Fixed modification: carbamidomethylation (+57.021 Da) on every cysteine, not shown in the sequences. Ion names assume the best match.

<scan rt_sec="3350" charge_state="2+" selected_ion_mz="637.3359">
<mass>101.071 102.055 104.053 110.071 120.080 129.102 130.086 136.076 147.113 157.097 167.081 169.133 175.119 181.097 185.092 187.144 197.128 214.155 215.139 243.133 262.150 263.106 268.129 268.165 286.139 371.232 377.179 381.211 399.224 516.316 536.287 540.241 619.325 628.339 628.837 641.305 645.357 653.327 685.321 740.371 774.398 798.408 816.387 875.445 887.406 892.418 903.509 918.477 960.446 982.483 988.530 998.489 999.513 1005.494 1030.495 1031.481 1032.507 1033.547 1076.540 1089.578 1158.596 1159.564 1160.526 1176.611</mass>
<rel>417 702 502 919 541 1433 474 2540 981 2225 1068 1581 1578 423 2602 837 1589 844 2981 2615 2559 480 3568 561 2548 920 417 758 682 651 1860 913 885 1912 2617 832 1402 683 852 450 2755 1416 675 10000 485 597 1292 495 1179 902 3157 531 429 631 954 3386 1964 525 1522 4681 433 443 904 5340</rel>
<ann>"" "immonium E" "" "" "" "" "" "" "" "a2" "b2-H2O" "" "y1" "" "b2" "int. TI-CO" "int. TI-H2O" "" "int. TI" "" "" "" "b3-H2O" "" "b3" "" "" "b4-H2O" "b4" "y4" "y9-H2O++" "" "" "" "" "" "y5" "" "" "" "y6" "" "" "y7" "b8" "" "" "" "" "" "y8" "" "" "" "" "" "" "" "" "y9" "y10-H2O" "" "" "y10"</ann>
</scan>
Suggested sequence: PSTITEEEVLR, probability 99%
Chemical formula: C54H92N14O21; Precursor mass error: +0.9 ppm; Intensity explained: 53%; Measured neutral mass: 1272.657 Da

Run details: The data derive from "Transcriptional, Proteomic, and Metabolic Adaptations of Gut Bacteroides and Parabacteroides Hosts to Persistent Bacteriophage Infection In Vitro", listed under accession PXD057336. The peptides result from digestion with trypsin. The peptide ions were fragmented by HCD; the mass spectrometer was Orbitrap Exploris 480.